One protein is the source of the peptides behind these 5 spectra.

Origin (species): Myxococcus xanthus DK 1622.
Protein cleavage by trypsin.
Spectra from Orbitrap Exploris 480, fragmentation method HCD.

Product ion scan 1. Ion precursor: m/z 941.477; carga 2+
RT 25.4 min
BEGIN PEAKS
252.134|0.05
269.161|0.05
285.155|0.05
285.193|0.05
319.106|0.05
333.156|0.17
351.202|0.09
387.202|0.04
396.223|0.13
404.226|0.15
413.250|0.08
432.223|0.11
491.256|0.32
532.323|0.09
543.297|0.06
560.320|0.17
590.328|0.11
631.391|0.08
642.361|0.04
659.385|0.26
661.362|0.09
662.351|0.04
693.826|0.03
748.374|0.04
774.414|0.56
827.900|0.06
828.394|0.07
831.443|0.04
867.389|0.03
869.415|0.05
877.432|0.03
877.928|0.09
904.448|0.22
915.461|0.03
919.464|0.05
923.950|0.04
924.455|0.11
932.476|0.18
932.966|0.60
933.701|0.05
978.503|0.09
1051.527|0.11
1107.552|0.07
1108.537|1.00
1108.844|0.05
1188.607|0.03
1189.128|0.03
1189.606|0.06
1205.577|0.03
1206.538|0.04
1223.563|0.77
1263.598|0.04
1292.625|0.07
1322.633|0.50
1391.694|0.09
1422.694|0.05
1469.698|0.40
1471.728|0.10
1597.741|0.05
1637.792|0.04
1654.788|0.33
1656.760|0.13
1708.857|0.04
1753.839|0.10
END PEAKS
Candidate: KVGQFVDGFENAVSGTAR (99%)
Assignments:
mz,ion
1108.537,y11
1223.563,y12
932.966,precursor-NH3²⁺
774.414,b7
1322.633,y13
1469.698,y14
1654.788,y16
491.256,y5
659.385,b6
904.448,y9
932.476,precursor-H2O²⁺
560.320,b5
333.156,internal-GQF
404.226,y4
396.223,b4-NH3
1051.527,y10
432.223,internal-VGQF
590.328,y6
1753.839,y17
532.323,a5
978.503,b9
1391.694,b13
661.362,y7
631.391,a6
413.250,b4
1292.625,b12
1107.552,b10
543.297,b5-NH3
827.900,y16²⁺
285.193,b3
1597.741,y15
285.155,internal-VGQ
831.443,b8
1206.538,y12-NH3
387.202,y4-NH3
642.361,b6-NH3
877.432,y17²⁺

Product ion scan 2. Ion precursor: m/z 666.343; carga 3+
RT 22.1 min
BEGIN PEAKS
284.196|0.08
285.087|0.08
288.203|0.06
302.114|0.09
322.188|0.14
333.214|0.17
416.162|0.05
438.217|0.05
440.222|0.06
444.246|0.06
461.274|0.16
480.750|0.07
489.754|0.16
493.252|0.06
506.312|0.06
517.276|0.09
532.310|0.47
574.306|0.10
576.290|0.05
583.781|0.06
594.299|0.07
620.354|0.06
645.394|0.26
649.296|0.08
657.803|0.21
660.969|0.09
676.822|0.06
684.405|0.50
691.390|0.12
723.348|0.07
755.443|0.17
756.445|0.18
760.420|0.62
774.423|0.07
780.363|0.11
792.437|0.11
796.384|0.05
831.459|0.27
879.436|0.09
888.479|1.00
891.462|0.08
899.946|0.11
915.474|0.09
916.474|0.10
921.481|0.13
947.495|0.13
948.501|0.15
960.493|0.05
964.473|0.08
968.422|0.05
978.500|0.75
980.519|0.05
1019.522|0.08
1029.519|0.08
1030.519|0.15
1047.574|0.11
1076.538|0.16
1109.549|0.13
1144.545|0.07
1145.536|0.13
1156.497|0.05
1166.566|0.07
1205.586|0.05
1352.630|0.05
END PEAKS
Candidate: VVGIHNATEGMGADLAQSVK (99%)
Assignments:
mz,ion
888.479,y9
978.500,b10
760.420,y7
532.310,y5
831.459,y8
645.394,y6
333.214,y3
461.274,y4
1076.538,y11
489.754,b10²⁺
921.481,b9
1109.549,b11
691.390,b7
899.946,y18²⁺
792.437,b8
1019.522,y10
480.750,b10-H2O²⁺
774.423,b8-H2O
1166.566,b12
506.312,b5
444.246,y4-NH3
620.354,b6
676.822,b14²⁺
583.781,b12²⁺
960.493,b10-H2O
1205.586,y12
1352.630,b14

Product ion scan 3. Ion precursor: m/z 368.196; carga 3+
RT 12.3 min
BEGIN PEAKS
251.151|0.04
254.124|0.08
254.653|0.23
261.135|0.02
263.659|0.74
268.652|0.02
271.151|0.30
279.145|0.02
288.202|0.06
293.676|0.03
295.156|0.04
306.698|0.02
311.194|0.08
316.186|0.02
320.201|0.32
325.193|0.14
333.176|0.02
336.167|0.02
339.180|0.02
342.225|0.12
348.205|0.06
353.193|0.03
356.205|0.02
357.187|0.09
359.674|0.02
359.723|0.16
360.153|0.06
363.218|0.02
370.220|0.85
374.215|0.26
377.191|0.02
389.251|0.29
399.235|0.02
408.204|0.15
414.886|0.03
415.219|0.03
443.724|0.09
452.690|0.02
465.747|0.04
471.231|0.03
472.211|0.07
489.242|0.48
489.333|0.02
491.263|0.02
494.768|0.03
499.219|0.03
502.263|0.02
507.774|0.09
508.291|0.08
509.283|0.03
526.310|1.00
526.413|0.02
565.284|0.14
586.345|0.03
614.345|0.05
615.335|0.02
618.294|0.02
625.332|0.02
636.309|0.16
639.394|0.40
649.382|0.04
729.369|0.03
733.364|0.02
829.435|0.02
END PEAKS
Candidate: NRVPFDQAR (99%)
Assignments:
mz,ion
370.220,b3
489.242,y4
271.151,b2
374.215,y3
636.309,y5
408.204,y7-NH3²⁺
342.225,a3
357.187,y3-NH3
254.124,b2-NH3
472.211,y4-NH3
360.153,internal-PFD
614.345,b5
729.369,b6
353.193,b3-NH3
471.231,y4-H2O
586.345,a5
494.768,y8²⁺
733.364,y6
618.294,y5-H2O
356.205,y3-H2O

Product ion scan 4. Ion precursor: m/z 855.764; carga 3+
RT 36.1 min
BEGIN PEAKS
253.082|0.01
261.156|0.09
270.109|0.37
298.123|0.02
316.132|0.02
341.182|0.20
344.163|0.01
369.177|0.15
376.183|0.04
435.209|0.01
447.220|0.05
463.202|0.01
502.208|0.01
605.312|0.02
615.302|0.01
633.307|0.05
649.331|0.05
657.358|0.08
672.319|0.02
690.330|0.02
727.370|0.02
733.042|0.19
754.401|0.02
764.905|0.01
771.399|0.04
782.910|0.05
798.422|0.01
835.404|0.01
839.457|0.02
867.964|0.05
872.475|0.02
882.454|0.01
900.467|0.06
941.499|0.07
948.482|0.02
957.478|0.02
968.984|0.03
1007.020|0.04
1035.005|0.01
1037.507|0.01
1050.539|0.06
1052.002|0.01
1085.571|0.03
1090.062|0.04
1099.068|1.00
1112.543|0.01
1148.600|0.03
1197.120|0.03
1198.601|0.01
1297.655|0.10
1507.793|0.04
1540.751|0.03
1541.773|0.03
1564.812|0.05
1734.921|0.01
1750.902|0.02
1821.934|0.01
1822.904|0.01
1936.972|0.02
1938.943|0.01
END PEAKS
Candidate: GDPVPSMFGLGPIPDKWNPIADGGK (99%)
Assignments:
mz,ion
1099.068,y21²⁺
270.109,b3
341.182,a4
369.177,b4
1297.655,y12
261.156,y3
657.358,y7
941.499,y18²⁺
1050.539,y20²⁺
1564.812,y15
649.331,y12²⁺
867.964,y17²⁺
782.910,y15²⁺
447.220,y5
633.307,internal-PSMFGL
376.183,y4
1007.020,y19²⁺
771.399,y8
1507.793,y14
1090.062,y21-H2O²⁺
1148.600,y22²⁺
1085.571,y10
1197.120,y23²⁺
957.478,y9
316.132,internal-PSM
298.123,internal-PSM-H2O
839.457,y16²⁺
754.401,y14²⁺
463.202,internal-PSMF
798.422,y23³⁺
1734.921,y17

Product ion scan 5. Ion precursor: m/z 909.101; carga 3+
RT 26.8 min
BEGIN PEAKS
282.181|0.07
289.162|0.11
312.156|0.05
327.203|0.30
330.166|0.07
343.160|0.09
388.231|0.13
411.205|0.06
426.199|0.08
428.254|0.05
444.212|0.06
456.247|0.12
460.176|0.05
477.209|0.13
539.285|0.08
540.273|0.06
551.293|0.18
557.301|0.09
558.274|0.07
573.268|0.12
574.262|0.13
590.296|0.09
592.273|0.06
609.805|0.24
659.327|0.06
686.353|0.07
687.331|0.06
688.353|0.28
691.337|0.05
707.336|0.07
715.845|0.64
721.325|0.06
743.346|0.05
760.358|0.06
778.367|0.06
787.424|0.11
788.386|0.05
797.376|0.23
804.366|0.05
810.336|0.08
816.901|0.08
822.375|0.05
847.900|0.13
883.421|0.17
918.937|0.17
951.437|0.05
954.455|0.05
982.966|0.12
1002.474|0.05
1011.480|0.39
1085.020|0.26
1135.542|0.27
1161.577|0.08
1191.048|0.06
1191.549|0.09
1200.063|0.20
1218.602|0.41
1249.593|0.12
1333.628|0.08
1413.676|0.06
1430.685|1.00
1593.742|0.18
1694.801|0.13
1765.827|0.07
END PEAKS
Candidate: INVETFGGAAATYPDGPNYVHYVNR (99%)
Assignments:
mz,ion
1430.685,y12
715.845,y12²⁺
1218.602,y10
1011.480,y19²⁺
327.203,b3
688.353,y5
1135.542,y21²⁺
1085.020,y20²⁺
609.805,y10²⁺
797.376,y13²⁺
1200.063,y22²⁺
551.293,y4
1593.742,y13
883.421,y15²⁺
918.937,y16²⁺
388.231,y3
847.900,y14²⁺
1694.801,y14
982.966,y18²⁺
456.247,b4
1249.593,y23²⁺
289.162,y2
787.424,y6
343.160,internal-NVE
1191.549,y22-NH3²⁺
1161.577,y9
539.285,b5-H2O
1333.628,y11
686.353,b6-H2O
707.336,y12-NH3²⁺
1765.827,y15
330.166,internal-VET
687.331,b6-NH3
444.212,internal-NVET
540.273,b5-NH3
1191.048,y22-H2O²⁺
1002.474,y19-H2O²⁺
428.254,a4
954.455,y17²⁺
312.156,internal-VET-H2O

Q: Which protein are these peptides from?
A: DUF676 domain-containing protein (MXAN_2037, Q1DAQ6).

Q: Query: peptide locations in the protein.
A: KVGQFVDGFENAVSGTAR (46-63), VVGIHNATEGMGADLAQSVK (154-173), INVETFGGAAATYPDGPNYVHYVNR (242-266), GDPVPSMFGLGPIPDKWNPIADGGK (267-291), NRVPFDQAR (318-326).

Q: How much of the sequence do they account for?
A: Residue count: 97 covered of 332 total (29%).